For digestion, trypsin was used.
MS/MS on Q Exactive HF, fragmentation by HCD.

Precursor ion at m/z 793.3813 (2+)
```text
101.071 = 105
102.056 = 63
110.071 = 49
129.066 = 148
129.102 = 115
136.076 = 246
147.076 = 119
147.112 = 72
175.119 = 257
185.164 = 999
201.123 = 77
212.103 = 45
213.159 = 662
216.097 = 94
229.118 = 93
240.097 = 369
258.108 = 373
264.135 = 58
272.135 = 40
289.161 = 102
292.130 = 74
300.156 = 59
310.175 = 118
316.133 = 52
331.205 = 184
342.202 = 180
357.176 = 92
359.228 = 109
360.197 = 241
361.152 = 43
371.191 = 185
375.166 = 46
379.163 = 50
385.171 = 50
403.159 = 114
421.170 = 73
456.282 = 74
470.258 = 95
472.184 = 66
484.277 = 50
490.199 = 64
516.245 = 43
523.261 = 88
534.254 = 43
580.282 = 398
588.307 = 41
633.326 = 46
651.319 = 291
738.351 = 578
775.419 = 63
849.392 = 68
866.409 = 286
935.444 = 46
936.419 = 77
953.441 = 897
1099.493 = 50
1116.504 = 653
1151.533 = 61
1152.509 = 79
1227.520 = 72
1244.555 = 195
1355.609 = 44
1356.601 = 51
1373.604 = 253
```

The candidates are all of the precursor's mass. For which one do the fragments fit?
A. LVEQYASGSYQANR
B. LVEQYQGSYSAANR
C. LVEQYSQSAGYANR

Candidate C. The b and y ions that match come to 14 for A, 11 for B and 17 for C.

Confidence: confident
Peak identities: 101.07 = immonium Q | 102.06 = immonium E | 129.07 = internal-AG | 136.08 = immonium Y | 175.12 = y1 | 185.16 = a2 | 201.12 = internal-VE-CO | 213.16 = b2 | 216.10 = internal-SQ | 229.12 = internal-VE | 240.10 = internal-EQ-H2O | 258.11 = internal-EQ | 264.14 = internal-QY-CO | 272.14 = y2-NH3 | 289.16 = y2 | 292.13 = internal-QY | 342.20 = b3 | 357.18 = internal-VEQ | 360.20 = y3 | 361.15 = internal-QYS-H2O | 379.16 = internal-QYS | 403.16 = internal-EQY-H2O | 421.17 = internal-EQY | 470.26 = b4 | 523.26 = y4 | 580.28 = y5 | 633.33 = b5 | 651.32 = y6 | 738.35 = y7 | 866.41 = y8 | 935.44 = b8 | 936.42 = y9-NH3 | 953.44 = y9 | 1116.50 = y10 | 1244.56 = y11 | 1373.60 = y12